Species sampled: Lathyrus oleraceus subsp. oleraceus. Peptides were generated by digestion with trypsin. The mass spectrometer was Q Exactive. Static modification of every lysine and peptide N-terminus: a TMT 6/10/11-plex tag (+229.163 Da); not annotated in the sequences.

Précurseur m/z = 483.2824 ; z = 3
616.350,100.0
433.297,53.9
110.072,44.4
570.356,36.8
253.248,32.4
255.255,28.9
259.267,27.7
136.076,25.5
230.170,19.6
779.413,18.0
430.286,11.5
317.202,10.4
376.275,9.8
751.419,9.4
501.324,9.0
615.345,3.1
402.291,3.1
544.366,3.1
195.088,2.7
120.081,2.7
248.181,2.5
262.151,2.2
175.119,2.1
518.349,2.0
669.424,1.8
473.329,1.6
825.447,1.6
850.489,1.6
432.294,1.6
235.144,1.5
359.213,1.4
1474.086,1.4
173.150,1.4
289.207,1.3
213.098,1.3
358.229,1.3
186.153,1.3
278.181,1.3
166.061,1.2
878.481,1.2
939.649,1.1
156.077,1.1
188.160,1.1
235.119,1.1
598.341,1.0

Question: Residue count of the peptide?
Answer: 9 residues.

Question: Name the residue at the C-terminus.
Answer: Lysine, symbol K.

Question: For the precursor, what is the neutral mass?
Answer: 1446.825 Da. Working: subtract the proton mass 1.00728 from the m/z, then multiply by 3.

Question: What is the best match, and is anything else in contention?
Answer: {"SLADYVHGK": "99%"}

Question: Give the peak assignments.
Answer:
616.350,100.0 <b4>
433.297,53.9 <y2>
110.072,44.4 <Imm-H>
570.356,36.8 <y3>
253.248,32.4 <?>
255.255,28.9 <?>
259.267,27.7 <?>
136.076,25.5 <Imm-Y>
230.170,19.6 <intact tag>
779.413,18.0 <b5>
430.286,11.5 <b2>
317.202,10.4 <b1>
376.275,9.8 <y1>
751.419,9.4 <a5>
501.324,9.0 <b3>
615.345,3.1 <?>
402.291,3.1 <a2>
544.366,3.1 <?>
195.088,2.7 <HG internal>
120.081,2.7 <?>
248.181,2.5 <?>
262.151,2.2 <?>
175.119,2.1 <?>
518.349,2.0 <?>
669.424,1.8 <y4>
473.329,1.6 <a3>
825.447,1.6 <?>
850.489,1.6 <a6>
432.294,1.6 <?>
235.144,1.5 <?>
359.213,1.4 <?>
1474.086,1.4 <?>
173.150,1.4 <?>
289.207,1.3 <a1>
213.098,1.3 <?>
358.229,1.3 <?>
186.153,1.3 <?>
278.181,1.3 <?>
166.061,1.2 <?>
878.481,1.2 <b6>
939.649,1.1 <?>
156.077,1.1 <?>
188.160,1.1 <?>
235.119,1.1 <?>
598.341,1.0 <b4-H2O>

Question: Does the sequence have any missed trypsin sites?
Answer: Zero.